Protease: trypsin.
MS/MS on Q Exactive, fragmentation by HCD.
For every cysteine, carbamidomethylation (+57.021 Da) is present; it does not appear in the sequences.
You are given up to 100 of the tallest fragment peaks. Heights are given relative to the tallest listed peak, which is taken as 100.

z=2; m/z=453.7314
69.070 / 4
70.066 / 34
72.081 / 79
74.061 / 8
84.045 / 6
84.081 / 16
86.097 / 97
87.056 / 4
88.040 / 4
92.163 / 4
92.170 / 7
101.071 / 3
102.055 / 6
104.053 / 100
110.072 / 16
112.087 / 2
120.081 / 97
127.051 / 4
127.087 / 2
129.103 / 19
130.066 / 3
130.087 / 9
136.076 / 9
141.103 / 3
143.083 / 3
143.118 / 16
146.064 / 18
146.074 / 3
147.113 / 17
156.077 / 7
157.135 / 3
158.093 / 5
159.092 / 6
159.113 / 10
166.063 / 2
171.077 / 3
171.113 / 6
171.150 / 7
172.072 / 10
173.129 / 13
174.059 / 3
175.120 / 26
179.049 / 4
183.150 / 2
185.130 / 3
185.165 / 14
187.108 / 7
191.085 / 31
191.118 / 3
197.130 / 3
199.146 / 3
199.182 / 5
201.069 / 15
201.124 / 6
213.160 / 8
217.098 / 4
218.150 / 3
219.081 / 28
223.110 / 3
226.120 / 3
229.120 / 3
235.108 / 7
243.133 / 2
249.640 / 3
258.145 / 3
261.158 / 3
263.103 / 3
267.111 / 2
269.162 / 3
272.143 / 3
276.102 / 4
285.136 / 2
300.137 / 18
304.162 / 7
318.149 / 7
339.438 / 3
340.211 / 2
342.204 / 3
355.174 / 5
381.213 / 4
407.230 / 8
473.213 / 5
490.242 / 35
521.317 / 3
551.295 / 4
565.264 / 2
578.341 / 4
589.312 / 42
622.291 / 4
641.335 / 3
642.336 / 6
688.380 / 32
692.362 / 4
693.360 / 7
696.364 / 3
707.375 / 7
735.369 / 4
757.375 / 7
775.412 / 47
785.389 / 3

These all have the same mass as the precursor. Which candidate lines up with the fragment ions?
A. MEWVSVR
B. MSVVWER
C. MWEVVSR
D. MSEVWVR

(B)
b and y ions matched: 2 for A, 8 for B, 2 for C and 4 for D.

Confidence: 0.99
Fragment assignments: 72.081: Imm-V; 84.045: Imm-E-H2O; 102.055: Imm-E; 104.053: Imm-M; 112.087: Imm-R-NH3; 158.093: y1-NH3+; 159.092: Imm-W; 159.113: internal SV-CO; 171.150: internal VV-CO; 175.120: y1+; 187.108: internal SV; 191.085: a2+; 199.146: internal VV; 201.069: b2-H2O+; 219.081: b2+; 300.137: b3-H2O+; 304.162: y2+; 318.149: b3+; 473.213: y3-NH3+; 490.242: y3+; 589.312: y4+; 688.380: y5+; 775.412: y6+